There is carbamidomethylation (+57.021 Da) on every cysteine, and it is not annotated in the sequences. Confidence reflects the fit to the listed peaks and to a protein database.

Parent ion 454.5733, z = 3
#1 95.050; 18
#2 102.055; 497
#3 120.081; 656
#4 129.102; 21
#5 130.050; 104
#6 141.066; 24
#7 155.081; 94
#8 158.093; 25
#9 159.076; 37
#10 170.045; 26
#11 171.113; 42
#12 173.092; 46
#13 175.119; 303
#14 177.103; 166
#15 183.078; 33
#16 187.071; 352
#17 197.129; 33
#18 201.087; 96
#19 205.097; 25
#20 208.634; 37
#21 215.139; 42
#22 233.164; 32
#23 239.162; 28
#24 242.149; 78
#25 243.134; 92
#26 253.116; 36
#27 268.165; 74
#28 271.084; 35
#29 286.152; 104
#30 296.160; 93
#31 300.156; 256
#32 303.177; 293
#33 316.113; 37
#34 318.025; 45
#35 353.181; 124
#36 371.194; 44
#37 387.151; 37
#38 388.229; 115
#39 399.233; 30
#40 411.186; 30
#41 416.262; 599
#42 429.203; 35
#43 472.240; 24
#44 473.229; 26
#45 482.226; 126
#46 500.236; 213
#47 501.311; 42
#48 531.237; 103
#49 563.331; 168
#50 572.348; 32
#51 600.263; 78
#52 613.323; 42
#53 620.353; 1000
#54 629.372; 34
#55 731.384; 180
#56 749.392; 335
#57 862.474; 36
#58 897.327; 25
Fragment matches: y_5 at 620.353, Imm-F at 120.081, y_3 at 416.262, a_1 at 102.055, int(GE) at 187.071, y_6 at 749.392, y_1 at 175.119, y_2 at 303.177, int(LGE) at 300.156, b_5 at 500.236, y_6-H2O at 731.384, y_4 at 563.331, int(GF-CO) at 177.103, b_5-H2O at 482.226, b_4-H2O at 353.181, y_2-NH3 at 286.152, b_2 at 201.087, b_3-H2O at 296.160, int(EI) at 243.134, int(LQ) at 242.149, a_2 at 173.092, b_4 at 371.194, b_6 at 613.323, int(LG) at 171.113, int(EI-CO) at 215.139, y_3^2 at 208.634, int(GE-CO) at 159.076, y_7 at 862.474, b_2-H2O at 183.078, y_3-NH3 at 399.233, y_1-NH3 at 158.093, int(GF) at 205.097, a_5 at 472.240
Likeliest peptide: EALGEIEGFLQR
Probability correct: 0.99
Could also be: none close
Mods: none; Theoretical neutral mass: 1360.6987 Da; Matched intensity: 84%; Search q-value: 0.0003; Species: Nematostella vectensis; Order not fixed by the main ion series: E1-A2, L3-G4

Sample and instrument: Sample source (organism): Nematostella vectensis. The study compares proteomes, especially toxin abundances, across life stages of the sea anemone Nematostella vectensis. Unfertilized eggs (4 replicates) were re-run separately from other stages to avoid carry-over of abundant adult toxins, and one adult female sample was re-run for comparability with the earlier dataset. Protease: trypsin. The instrument in this experiment was Q Exactive. Processing: isotope clusters collapsed and converted to charge 1; other peaks left as measured.